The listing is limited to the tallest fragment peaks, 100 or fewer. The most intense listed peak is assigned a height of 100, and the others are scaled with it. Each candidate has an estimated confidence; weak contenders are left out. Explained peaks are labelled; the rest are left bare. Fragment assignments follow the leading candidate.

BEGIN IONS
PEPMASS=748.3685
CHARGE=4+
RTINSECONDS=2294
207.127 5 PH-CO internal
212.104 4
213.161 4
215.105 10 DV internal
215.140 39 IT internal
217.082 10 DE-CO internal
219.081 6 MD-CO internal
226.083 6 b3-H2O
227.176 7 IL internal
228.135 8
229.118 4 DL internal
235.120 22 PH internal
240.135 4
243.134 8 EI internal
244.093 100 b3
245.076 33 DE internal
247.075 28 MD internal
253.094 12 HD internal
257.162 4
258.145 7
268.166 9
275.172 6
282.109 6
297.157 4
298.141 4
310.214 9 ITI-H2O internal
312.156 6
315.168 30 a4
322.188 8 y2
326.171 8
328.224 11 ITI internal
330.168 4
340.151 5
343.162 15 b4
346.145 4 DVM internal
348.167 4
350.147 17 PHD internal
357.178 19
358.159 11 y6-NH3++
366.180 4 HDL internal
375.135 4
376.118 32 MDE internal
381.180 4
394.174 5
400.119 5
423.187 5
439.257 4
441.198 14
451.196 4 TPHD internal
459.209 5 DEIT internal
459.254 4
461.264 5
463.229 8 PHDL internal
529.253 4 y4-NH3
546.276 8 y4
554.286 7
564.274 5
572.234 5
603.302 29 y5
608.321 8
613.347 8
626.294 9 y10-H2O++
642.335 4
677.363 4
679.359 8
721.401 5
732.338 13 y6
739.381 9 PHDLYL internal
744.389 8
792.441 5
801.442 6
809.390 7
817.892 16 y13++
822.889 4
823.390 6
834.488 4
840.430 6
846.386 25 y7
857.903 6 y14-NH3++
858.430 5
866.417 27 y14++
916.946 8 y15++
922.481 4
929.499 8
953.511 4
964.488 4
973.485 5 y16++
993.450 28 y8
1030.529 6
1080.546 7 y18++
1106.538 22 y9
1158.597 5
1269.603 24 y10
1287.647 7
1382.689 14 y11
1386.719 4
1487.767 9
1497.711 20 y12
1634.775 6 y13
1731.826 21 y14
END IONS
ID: GADVMDEITILTPHDLYLFNEGSHFR
How sure: almost certain
Not ruled out: nothing close
Monoisotopic mass: 2989.4280 Da
Precursor mass error: +5.6 ppm
Intensity explained: 71%
Bonds covered: 17 of 25
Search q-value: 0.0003
Protein match: 1,4-alpha-glucan branching enzyme GlgB (glgB, A0A0K2GH17)
Species: Nitrospira moscoviensis
Measured neutral mass: 2989.445 Da
Order not shown by the fragments: G1-D3, M5-I8, T9-I10, S23-H24, F25-R26

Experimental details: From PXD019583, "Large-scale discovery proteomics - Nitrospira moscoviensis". Organism(s): Nitrospira moscoviensis. Conditions of this sample: strain: M-1; genome: NZ_CP011801.1; material: cells; medium: NOB mineral salts medium with nitrite; setting: membrane bioreactor, steady state; extract: membrane protein fraction (DDM solubilised). Proteolytic enzyme: trypsin. Note that the instrument was Q Exactive.